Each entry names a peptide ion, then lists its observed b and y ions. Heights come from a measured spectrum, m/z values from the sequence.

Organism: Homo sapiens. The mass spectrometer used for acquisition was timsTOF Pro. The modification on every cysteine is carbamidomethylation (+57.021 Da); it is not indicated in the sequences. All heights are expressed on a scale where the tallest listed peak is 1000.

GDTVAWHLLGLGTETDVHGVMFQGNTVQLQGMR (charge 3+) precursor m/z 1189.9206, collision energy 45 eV
444.209|455 <b5>, 491.239|515 <y4>, 630.288|418 <b6>, 732.382|563 <y6>, 767.347|285 <b7>, 880.431|358 <b8>, 951.477|685 <y17++>, 951.971|806 <b18++>, 993.515|582 <b9>, 1050.537|164 <b10>
1103.563|61 <y10>, 1163.621|448 <b11>, 1231.621|267 <y11>, 1418.690|606 <b27++>, 1562.776|1000 <y28++>, 1603.290|170 <b30++>

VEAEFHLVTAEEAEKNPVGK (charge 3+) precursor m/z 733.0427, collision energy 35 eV
204.134|652 <y2>, 321.700|860 <y6++>, 400.255|476 <y4>, 549.285|622 <b10++>, 576.266|323 <b5>, 613.806|744 <b11++>, 642.393|390 <y6>, 686.359|713 <y13++>, 713.325|408 <b6>, 742.901|579 <y14++>
771.436|671 <y7>, 811.431|792 <y15++>, 842.473|384 <y8>, 884.965|598 <y16++>, 899.436|518 <b16++>, 925.478|427 <b8>, 947.963|1000 <b17++>, 949.486|555 <y17++>, 971.516|366 <y9>, 985.005|902 <y18++>
1026.008|579 <b19++>, 1026.526|323 <b9>, 1049.526|384 <y19++>, 1100.558|506 <y10>, 1226.605|287 <b11>, 1272.643|390 <y12>, 1484.796|323 <y14>

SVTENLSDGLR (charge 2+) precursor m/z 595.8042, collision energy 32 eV
345.224|552 <y3>, 460.251|650 <y4>, 547.283|1000 <y5>, 660.367|441 <y6>, 774.410|699 <y7>, 903.453|797 <y8>, 1004.501|734 <y9>

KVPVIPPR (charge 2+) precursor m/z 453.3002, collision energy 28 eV
272.172|227 <y2>, 369.224|208 <y3>, 482.309|422 <y4>, 581.377|599 <y5>, 678.430|1000 <y6>, 777.498|285 <y7>